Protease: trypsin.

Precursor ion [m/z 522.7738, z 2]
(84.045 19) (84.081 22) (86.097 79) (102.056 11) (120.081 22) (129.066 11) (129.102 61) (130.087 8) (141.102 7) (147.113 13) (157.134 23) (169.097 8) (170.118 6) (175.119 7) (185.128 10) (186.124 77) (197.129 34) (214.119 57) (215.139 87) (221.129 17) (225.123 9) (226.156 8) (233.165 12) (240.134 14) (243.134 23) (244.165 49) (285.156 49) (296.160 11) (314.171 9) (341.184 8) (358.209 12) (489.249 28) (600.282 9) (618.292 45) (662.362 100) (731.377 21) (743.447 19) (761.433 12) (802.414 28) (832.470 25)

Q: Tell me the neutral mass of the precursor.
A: With 1.00728 as the proton mass, (m/z − 1.00728) × 2 = 1043.533 Da.

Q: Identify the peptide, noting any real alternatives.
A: EIALEMNPK (almost certain, 99%)

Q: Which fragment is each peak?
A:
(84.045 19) [immonium E-H2O] (84.081 22) [immonium K-NH3] (86.097 79) [immonium L/I] (102.056 11) [a1] (120.081 22) [unassigned] (129.066 11) [unassigned] (129.102 61) [y1-H2O] (130.087 8) [y1-NH3] (141.102 7) [unassigned] (147.113 13) [y1] (157.134 23) [int. IA-CO] (169.097 8) [unassigned] (170.118 6) [unassigned] (175.119 7) [unassigned] (185.128 10) [int. IA] (186.124 77) [unassigned] (197.129 34) [unassigned] (214.119 57) [unassigned] (215.139 87) [a2] (221.129 17) [unassigned] (225.123 9) [b2-H2O] (226.156 8) [y2-H2O] (233.165 12) [unassigned] (240.134 14) [unassigned] (243.134 23) [b2] (244.165 49) [y2] (285.156 49) [unassigned] (296.160 11) [b3-H2O] (314.171 9) [b3] (341.184 8) [y3-NH3] (358.209 12) [y3] (489.249 28) [y4] (600.282 9) [y5-H2O] (618.292 45) [y5] (662.362 100) [unassigned] (731.377 21) [y6] (743.447 19) [unassigned] (761.433 12) [unassigned] (802.414 28) [y7] (832.470 25) [unassigned]